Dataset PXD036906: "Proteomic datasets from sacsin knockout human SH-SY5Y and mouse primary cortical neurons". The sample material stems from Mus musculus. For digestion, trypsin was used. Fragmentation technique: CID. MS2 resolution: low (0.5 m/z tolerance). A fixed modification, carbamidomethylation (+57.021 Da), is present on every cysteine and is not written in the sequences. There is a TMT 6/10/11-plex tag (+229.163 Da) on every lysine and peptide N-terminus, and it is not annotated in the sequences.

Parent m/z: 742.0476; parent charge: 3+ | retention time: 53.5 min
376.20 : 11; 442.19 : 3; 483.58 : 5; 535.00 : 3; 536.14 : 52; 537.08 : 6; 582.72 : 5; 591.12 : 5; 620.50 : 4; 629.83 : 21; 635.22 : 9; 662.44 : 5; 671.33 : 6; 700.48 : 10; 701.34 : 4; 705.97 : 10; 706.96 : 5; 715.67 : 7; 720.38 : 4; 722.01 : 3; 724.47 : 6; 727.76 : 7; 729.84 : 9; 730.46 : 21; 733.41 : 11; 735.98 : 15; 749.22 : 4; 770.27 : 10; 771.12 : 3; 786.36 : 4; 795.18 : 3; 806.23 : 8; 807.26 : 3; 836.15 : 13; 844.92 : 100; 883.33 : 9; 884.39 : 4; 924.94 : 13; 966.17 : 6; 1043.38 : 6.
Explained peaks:
376.20,y1
536.14,y2
635.22,y3
749.22,y4
806.23,y5
966.17,y6
483.58,y6++
591.12,y8++
671.33,y9++
727.76,y10++
770.27,b6
883.33,b7
1043.38,b8
629.83,b10++
795.18,b13++
844.92,b14++
924.94,b15++
786.36,b13-H2O++
735.98,p-H2O+++
537.08,y2 isotope
771.12,b6 isotope
807.26,y5 isotope
884.39,b7 isotope
Proposed sequence: PASTAILCNTCGNVCK [99%]
Modifications: only the fixed ones; Monoisotopic mass: 2223.1216 Da; Mass error: -0.3 ppm; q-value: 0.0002; Protein: Actin-binding LIM protein 2 (Ablim2, Q8BL65); Location: 17-32; Neutral mass: 2223.121 Da; Residues the ladder does not order: P1-I6, N9-T10